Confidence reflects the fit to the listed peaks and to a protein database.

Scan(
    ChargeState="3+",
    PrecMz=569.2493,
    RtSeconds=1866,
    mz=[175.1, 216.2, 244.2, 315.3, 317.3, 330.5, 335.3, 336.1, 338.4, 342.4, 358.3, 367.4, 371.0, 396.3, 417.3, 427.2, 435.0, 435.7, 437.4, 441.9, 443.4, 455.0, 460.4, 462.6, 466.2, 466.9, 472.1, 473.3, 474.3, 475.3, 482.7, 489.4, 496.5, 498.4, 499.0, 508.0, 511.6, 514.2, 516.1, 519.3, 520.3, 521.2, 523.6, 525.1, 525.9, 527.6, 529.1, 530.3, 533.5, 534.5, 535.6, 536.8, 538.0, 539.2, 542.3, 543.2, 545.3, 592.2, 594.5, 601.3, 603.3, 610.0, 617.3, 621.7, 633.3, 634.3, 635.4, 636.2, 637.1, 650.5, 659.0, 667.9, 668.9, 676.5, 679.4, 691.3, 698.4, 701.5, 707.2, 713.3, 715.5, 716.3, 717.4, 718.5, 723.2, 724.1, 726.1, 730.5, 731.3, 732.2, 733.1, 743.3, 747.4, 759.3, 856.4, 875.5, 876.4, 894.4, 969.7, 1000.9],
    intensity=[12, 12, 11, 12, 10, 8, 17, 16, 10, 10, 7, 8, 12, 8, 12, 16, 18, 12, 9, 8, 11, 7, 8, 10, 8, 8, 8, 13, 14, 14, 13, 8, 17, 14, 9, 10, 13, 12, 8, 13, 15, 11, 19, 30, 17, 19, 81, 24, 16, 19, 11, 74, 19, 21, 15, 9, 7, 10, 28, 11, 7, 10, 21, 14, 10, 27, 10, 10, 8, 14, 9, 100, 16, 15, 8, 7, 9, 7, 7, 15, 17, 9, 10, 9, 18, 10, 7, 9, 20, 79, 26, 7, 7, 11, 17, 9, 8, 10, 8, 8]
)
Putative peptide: NEKFDFGH[+15.9949]WGHC[+57.0215]R
Confidence: tentative
Also possible: NEKFDFGHW[+15.9949]GHC[+57.0215]R (doubtful)
The peaks do not settle the modification site.
Precursor neutral mass: 1704.726 Da
Peak assignments, assuming the first: 667.9: y10++ | 529.1: y4+ | 732.2: y11++ | 536.8: y8++ | 594.5: y9++ | 634.3: b5+ | 530.3: y4+ iso1 | 435.0: y6++ | 715.5: y5+ | 335.3: y2+ | 496.5: b8++ | 519.3: b4+ | 216.2: a2+ | 175.1: y1+ | 244.2: b2+ | 635.4: b5+ iso1 | 716.3: y5+ iso1 | 472.1: y3+

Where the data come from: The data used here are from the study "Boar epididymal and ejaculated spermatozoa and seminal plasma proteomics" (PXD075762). organism=Sus scrofa domesticus. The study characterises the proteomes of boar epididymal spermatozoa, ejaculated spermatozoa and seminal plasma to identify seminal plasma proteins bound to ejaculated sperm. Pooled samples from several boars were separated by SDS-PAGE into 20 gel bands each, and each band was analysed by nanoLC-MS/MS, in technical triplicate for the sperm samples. The sample: strain: Pietrain; material: ejaculated spermatozoa; health: mature fertile; fraction: gel band 19; extract: SDS extraction, SDS-PAGE in-gel tryptic digest. Proteolysis: trypsin. Acquired on LTQ Orbitrap Velos with CID. Low-resolution MS/MS; allow 0.5 m/z on fragment masses.